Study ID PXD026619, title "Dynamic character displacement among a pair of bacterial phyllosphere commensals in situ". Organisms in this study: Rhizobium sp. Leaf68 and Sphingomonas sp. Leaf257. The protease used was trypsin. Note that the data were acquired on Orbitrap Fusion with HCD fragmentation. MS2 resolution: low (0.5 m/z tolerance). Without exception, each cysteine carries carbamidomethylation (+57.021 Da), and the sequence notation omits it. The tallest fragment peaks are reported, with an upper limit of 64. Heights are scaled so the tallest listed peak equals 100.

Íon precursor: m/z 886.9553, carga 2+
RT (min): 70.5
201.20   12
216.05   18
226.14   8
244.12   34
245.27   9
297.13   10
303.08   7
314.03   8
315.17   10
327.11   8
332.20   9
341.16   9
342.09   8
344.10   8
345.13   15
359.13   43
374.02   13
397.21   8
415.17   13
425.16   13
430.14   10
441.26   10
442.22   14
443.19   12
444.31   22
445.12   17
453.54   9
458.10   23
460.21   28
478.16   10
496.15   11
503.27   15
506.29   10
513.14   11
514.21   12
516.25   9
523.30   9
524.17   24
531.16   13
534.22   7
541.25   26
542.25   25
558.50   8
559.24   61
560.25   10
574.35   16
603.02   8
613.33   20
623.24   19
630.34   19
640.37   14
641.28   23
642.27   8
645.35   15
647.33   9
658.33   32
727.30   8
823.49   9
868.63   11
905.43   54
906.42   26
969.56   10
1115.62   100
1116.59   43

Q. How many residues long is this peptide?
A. Residues: 16.

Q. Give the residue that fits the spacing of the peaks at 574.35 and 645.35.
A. The difference is 71.00, which corresponds to alanine (A), residue mass 71.04.

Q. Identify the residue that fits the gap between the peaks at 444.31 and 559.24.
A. The residue matching the gap of 114.93 is aspartate (D), residue mass 115.03.

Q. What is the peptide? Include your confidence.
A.
1. VTNEDVPLPYAANLEK, probability 0.99

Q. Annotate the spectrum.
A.
503.27,y4
574.35,y5
645.35,y6
905.43,y8
1115.62,y10
558.50,y10^2+
201.20,b2
315.17,b3
444.31,b4
559.24,b5
658.33,b6
297.13,b3-H2O
541.25,b5-H2O
640.37,b6-H2O
641.28,b6-NH3
531.16,a5
630.34,a6
727.30,a7
560.25,b5 M+1
642.27,b6-NH3 M+1
906.42,y8 M+1
1116.59,y10 M+1

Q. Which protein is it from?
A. Pyruvate dehydrogenase E1 component subunit beta (N4G62_01660, A0ABU5LLD8, Sphingomonas sanguinis), residues 441 to 456; the same sequence is also encoded elsewhere (other genes: 6).

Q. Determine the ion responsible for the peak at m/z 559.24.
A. m/z 559.24 is assigned as b5, that is, the first 5 residues (VTNED), charge 1+.

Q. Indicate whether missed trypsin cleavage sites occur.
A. No missed cleavages.